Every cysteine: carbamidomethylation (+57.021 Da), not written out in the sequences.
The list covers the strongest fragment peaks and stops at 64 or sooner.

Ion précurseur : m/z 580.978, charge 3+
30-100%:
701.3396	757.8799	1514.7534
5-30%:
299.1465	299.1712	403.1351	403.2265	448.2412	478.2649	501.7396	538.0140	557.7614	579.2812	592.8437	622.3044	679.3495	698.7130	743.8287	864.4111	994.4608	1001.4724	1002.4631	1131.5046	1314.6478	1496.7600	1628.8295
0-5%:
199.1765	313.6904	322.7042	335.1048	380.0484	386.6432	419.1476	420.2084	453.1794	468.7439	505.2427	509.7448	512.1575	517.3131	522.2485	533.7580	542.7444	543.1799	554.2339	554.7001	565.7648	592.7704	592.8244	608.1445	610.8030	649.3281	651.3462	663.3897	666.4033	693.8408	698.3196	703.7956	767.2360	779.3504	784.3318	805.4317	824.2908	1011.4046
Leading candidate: IIISAIEHDAVMETAK (99%)
Modified residues: none
Elemental formula: C76H129N19O25S
Source protein: Cysteine desulfurase (CCNA_01941, A0A0H3CAQ6)
Location: 93-108
Taxon: Caulobacter vibrioides
Precursor neutral mass: 1739.912 Da
Fragment annotation:
* 448.2412 = y4
* 579.2812 = y5
* 864.4111 = y8
* 1001.4724 = y9
* 565.7648 = y10²⁺
* 622.3044 = y11²⁺
* 1314.6478 = y12
* 701.3396 = y13²⁺
* 1514.7534 = y14
* 757.8799 = y14²⁺

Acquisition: Species sampled: Caulobacter vibrioides NA1000. Experimental condition: strain: NA1000; material: whole cells. Proteins were cut into peptides with trypsin. The instrument in this experiment was timsTOF Pro.